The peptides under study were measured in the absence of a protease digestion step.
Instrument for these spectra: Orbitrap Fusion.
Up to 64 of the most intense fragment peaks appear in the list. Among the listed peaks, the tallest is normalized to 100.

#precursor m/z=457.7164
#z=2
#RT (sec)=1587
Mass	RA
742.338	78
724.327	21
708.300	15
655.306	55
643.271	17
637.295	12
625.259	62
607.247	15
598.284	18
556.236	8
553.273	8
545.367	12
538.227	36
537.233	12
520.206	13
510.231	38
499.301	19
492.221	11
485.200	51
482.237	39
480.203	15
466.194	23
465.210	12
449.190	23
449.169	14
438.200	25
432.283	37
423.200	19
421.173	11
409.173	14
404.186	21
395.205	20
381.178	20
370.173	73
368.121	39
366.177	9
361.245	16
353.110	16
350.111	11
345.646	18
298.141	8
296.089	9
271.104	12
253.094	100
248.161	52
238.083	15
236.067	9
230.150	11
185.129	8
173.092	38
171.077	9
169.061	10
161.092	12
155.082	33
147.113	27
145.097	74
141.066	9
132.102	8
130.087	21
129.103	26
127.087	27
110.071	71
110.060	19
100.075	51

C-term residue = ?
V (valine).

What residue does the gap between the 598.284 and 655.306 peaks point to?
gap=57.022; residue=glycine (G); residue mass=57.021

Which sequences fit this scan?
ATSGLDHDV, probability 0.99

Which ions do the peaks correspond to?
100.08,y1-H2O
110.07,immonium H
145.10,a2
155.08,b2-H2O
173.09,b2
366.18,internal LDH
368.12,internal DHD
370.17,y3
423.20,internal GLDH
485.20,y4
598.28,y5
637.30,y6-H2O
655.31,y6
724.33,y7-H2O
742.34,y7

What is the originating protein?
DDB1- and CUL4-associated factor 8 (DCAF8, Q5TAQ9), residues 494 to 502.

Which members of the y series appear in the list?
y3, y4, y5, y6 and y7.